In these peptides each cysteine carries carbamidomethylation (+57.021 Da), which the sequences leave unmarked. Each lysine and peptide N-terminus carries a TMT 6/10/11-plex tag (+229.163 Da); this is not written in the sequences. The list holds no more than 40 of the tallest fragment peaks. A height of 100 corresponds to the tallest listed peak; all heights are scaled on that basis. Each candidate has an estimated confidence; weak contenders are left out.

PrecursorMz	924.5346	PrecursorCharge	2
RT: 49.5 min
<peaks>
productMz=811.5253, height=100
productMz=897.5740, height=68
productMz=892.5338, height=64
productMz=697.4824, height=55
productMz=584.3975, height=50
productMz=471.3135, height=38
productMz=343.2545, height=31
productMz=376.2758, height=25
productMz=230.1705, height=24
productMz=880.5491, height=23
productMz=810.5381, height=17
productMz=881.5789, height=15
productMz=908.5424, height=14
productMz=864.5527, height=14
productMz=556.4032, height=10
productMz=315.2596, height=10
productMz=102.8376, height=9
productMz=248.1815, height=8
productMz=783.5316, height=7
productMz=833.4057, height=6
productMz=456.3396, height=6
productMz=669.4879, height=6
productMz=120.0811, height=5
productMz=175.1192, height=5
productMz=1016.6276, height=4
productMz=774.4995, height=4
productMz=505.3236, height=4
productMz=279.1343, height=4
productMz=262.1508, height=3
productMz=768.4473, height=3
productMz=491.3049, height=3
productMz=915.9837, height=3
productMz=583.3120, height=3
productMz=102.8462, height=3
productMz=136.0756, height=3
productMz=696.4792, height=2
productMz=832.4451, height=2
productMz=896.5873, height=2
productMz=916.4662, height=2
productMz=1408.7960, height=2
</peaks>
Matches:
#1 LLGM(ox)GDIEGLIDK, probability 0.90
Modified residues: oxidation on M4
Precursor mass error: +3.6 ppm
Explained intensity: 27%
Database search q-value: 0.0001
Precursor neutral mass: 1847.055 Da
Order taken from the database: G3-D6, I7-E8, G9-I11
Assigned peaks:
<peaks>
productMz=811.5253, height=100, annotation=n/a
productMz=897.5740, height=68, annotation=n/a
productMz=892.5338, height=64, annotation=prec-CH4SO++
productMz=697.4824, height=55, annotation=n/a
productMz=584.3975, height=50, annotation=n/a
productMz=471.3135, height=38, annotation=n/a
productMz=343.2545, height=31, annotation=b1
productMz=376.2758, height=25, annotation=y1
productMz=230.1705, height=24, annotation=intact tag
productMz=880.5491, height=23, annotation=n/a
productMz=810.5381, height=17, annotation=n/a
productMz=881.5789, height=15, annotation=n/a
productMz=908.5424, height=14, annotation=n/a
productMz=864.5527, height=14, annotation=n/a
productMz=556.4032, height=10, annotation=n/a
productMz=315.2596, height=10, annotation=a1
productMz=102.8376, height=9, annotation=n/a
productMz=248.1815, height=8, annotation=n/a
productMz=783.5316, height=7, annotation=n/a
productMz=833.4057, height=6, annotation=n/a
productMz=456.3396, height=6, annotation=b2
productMz=669.4879, height=6, annotation=n/a
productMz=120.0811, height=5, annotation=n/a
productMz=175.1192, height=5, annotation=n/a
productMz=1016.6276, height=4, annotation=y7
productMz=774.4995, height=4, annotation=y5
productMz=505.3236, height=4, annotation=n/a
productMz=279.1343, height=4, annotation=n/a
productMz=262.1508, height=3, annotation=n/a
productMz=768.4473, height=3, annotation=b6-CH4SO
productMz=491.3049, height=3, annotation=y2
productMz=915.9837, height=3, annotation=n/a
productMz=583.3120, height=3, annotation=n/a
productMz=102.8462, height=3, annotation=n/a
productMz=136.0756, height=3, annotation=n/a
productMz=696.4792, height=2, annotation=n/a
productMz=832.4451, height=2, annotation=b6
productMz=896.5873, height=2, annotation=n/a
productMz=916.4662, height=2, annotation=n/a
productMz=1408.7960, height=2, annotation=b12-CH4SO
</peaks>

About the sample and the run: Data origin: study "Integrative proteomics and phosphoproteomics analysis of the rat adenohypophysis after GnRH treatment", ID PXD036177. The biological material was derived from Rattus norvegicus. The sample: material: adenohypophysis; multiplexed conditions: negative control and GnRH (gonadorelin) treated. Protein cleavage by trypsin. Instrument: Q Exactive HF, HCD.